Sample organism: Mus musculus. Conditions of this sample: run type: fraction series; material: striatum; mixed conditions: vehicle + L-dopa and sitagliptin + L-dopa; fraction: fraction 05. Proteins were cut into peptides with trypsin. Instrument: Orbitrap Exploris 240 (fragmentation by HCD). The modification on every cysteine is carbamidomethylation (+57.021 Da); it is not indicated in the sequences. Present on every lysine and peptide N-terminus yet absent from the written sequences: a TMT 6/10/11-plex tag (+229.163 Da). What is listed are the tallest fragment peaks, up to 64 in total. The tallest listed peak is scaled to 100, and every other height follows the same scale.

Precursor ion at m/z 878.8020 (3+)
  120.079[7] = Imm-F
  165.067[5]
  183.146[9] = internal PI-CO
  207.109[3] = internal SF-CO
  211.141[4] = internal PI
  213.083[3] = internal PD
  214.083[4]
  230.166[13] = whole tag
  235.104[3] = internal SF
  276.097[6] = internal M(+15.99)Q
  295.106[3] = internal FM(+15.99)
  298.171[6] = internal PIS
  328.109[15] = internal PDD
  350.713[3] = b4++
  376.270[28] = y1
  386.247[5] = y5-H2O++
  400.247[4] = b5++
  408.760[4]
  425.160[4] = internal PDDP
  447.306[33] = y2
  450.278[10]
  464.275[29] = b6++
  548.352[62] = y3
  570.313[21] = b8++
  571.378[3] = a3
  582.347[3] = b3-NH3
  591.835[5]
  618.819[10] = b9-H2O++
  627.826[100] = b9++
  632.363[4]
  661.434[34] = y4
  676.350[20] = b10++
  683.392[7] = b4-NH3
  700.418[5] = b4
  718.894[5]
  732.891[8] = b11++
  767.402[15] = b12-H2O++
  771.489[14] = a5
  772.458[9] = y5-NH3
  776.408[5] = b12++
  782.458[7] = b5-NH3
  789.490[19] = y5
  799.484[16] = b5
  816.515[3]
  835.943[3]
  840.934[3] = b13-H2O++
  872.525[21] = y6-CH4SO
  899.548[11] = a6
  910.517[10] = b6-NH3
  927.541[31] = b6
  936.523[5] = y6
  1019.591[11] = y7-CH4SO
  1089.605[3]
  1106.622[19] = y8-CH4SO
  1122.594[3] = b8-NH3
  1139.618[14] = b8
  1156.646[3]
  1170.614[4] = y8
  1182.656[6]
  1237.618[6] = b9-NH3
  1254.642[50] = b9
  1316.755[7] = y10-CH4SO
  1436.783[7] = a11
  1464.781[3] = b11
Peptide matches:
* RNVTVQPDDPISFM(+15.99)QLTAK (confidence 99%)
Chemical formula: C110[13C]8H194N28[15N]2O35S
Mass error: -15.6 ppm